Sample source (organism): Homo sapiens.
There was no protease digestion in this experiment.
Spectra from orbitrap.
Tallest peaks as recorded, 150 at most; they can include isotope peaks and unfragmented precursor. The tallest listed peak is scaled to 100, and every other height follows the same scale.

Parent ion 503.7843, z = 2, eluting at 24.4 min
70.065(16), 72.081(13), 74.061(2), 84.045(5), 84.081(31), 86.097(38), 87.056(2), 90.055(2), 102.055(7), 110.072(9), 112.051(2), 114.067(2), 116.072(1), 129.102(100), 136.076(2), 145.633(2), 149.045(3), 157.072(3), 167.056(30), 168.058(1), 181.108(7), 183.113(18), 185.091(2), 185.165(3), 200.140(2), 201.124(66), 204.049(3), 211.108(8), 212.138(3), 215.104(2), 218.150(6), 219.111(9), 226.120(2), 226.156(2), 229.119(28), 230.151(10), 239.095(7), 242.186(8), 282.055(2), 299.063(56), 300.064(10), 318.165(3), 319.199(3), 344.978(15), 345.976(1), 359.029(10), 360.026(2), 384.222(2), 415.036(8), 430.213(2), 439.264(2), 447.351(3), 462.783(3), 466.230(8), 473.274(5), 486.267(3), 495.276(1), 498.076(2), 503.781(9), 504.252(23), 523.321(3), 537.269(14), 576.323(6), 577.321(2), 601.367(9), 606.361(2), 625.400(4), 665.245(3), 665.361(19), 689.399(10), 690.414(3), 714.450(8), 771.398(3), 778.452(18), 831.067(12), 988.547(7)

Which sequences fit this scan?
{"EVIKAM[+15.9949]TKA": "99%"}

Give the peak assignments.
Imm-V (72.081) | Imm-T (74.061) | Imm-E-H2O (84.045) | Imm-K-NH3 (84.081) | Imm-L/I (86.097) | y1 (90.055) | a1 (102.055) | y2-H2O (200.140) | a2 (201.124) | b2-H2O (211.108) | y2 (218.150) | b2 (229.119) | y3 (319.199) | y8^2 (439.264) | y4 (466.230) | y5-CH4SO (473.274) | prec-NH3^2 (495.276) | prec^2 (503.781) | b5-H2O (523.321) | y5 (537.269) | y6-CH4SO (601.367) | y6 (665.361) | y7-CH4SO (714.450) | b7-H2O (771.398) | y7 (778.452)

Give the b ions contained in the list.
b2.

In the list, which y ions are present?
y1, y2, y3, y4, y5, y6, y7 and y8.

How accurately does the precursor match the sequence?
Computed m/z 503.7837, giving +1.2 ppm error.

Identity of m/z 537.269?
The peak at m/z 537.269 is the ion y5, which here means the last 5 residues (AMTKA), charge 1+.